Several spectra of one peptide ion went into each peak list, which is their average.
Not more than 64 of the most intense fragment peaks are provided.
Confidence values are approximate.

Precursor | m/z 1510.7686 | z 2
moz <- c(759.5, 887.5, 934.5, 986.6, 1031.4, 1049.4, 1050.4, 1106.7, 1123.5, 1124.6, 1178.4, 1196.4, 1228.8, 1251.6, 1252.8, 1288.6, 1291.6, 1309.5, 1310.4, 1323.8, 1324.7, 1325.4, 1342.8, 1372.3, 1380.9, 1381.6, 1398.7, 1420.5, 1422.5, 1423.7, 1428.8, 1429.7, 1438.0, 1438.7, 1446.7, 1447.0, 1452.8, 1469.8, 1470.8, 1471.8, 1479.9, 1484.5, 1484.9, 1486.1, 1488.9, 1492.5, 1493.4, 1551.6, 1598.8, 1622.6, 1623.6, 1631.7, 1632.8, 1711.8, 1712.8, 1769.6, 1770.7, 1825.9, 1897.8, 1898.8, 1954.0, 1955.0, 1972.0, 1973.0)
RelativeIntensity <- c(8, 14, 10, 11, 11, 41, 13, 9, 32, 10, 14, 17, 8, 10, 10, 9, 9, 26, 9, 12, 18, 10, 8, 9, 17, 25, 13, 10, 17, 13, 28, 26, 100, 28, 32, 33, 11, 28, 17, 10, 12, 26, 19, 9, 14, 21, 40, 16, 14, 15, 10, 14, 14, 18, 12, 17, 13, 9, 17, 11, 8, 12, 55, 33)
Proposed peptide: ATYTQTHMDFIIEAFKHVKENAANIK - confident
Mods: none; Elemental formula: C136H210N36O40S; Matched intensity: 56%; Cleavages seen: 11 of 25; Organism: Escherichia coli; Residues whose order the peaks leave open: A1-Q5, T6-D9, H17-V18, K19-I25
Peak assignments:
| m/z | ion |
|---|---|
| 887.5 | y8 |
| 986.6 | y9 or y17 2+ |
| 1031.4 | b9-H2O |
| 1049.4 | b9 |
| 1050.4 | b9 isotope |
| 1123.5 | y10 |
| 1124.6 | y10 isotope |
| 1178.4 | b10-H2O |
| 1196.4 | b10 |
| 1228.8 | y21 2+ |
| 1251.6 | y11 |
| 1309.5 | b11 |
| 1310.4 | b11 isotope |
| 1398.7 | y12 |
| 1422.5 | b12 |
| 1423.7 | b12 isotope |
| 1438.0 | b25 2+ |
| 1469.8 | y13 |
| 1470.8 | y13 isotope |
| 1551.6 | b13 |
| 1598.8 | y14 |
| 1622.6 | b14 |
| 1623.6 | b14 isotope |
| 1711.8 | y15 |
| 1712.8 | y15 isotope |
| 1769.6 | b15 |
| 1770.7 | b15 isotope |
| 1897.8 | b16 |
| 1898.8 | b16 isotope |
| 1954.0 | y17-H2O |
| 1955.0 | y17-NH3 |
| 1972.0 | y17 |
| 1973.0 | y17 isotope |

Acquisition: The analysed material came from Escherichia coli. The technique used to fragment the peptides was CID. Fragments were measured at unit resolution, so match them within 0.5 m/z.